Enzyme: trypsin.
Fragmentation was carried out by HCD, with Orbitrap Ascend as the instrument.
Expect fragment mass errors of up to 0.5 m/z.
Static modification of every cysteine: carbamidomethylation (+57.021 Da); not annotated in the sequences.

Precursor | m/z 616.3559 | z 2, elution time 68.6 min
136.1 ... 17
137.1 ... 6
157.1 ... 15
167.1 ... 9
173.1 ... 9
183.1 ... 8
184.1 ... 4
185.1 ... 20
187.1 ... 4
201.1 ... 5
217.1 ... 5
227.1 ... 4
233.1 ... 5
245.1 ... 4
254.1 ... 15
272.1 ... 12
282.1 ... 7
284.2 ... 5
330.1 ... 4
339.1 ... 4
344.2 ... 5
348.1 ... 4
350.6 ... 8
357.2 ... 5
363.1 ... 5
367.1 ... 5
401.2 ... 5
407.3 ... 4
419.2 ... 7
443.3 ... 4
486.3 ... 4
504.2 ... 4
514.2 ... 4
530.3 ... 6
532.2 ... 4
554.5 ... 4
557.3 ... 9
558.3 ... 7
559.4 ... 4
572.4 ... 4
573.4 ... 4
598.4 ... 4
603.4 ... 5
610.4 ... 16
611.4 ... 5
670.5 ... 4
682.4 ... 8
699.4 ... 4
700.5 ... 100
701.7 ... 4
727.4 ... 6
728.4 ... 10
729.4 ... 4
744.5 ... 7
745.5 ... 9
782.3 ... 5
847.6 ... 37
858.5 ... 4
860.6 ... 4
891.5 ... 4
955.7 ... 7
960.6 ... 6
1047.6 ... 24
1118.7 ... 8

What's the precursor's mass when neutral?
That works out to 1230.697 Da: (m/z − 1.00728) × 2.

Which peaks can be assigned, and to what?
272.1  y_2 +SR[Label:13C(6)15N(4)]
419.2  y_3 +F
603.4  y_5 +AL
700.5  y_6 +P
350.6  y_6++
847.6  y_7 +F
1118.7  y_10 +ASL
401.2  y_3-H2O
157.1  a_2
357.2  a_4
167.1  b_2-H2O or y_1-H2O
185.1  y_1 or b_2
254.1  b_3-H2O or y_2-H2O
682.4  b_7-H2O or y_6-H2O
1047.6  y_9 or b_10

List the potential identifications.
LASLFPALFSR[Label:13C(6)15N(4)]
Est. probability: 99%
Competing matches: nothing close

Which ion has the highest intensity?
The signal at m/z 700.5 corresponds to y_6, namely the last 6 residues (PALFSR), charge 1+.

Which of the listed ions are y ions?
y2, y3, y5, y6, y7 and y10.

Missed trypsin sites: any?
There are none.